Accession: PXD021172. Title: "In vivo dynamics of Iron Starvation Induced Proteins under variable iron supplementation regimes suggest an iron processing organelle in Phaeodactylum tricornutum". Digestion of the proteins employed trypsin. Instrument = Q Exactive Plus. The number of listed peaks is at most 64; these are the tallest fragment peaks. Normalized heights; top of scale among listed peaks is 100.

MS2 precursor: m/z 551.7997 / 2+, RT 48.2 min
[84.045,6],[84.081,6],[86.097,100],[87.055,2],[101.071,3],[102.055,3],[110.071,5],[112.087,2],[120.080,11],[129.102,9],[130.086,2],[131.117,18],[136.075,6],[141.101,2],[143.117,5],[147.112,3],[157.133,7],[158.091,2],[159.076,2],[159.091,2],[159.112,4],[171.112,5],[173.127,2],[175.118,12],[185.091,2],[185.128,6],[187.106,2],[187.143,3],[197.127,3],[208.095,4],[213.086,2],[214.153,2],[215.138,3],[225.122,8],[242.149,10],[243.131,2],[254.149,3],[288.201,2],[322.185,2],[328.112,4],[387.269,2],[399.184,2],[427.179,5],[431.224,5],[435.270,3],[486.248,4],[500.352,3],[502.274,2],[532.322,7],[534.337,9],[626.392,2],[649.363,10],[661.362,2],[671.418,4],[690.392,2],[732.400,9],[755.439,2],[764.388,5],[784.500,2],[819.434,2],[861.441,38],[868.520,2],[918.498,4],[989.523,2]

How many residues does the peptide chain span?
A total of 9 residues.

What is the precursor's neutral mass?
1101.585 Da, calculated as (m/z − 1.00728) × 2.

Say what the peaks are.
  175.118 y1
  322.185 y2
  435.270 y3
  534.337 y4
  649.363 y5
  764.388 y6
  861.441 y7
  431.224 y7++
  242.149 b2
  158.091 y1-NH3
  486.248 y8-H2O++
  225.122 b2-NH3
  214.153 a2
  185.091 PD-CO internal
  213.086 PD internal
  328.112 PDD internal
  427.179 PDDV internal
  84.045 immonium Q-NH3
  86.097 immonium L/I
  101.071 immonium Q
  112.087 immonium R-NH3
  120.080 immonium F

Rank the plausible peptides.
IQPDDVIFR - confident

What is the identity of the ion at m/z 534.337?
m/z 534.337 is assigned as y4, that is, the last 4 residues (VIFR), charge 1+.

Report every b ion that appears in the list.
b2.

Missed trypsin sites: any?
There are none.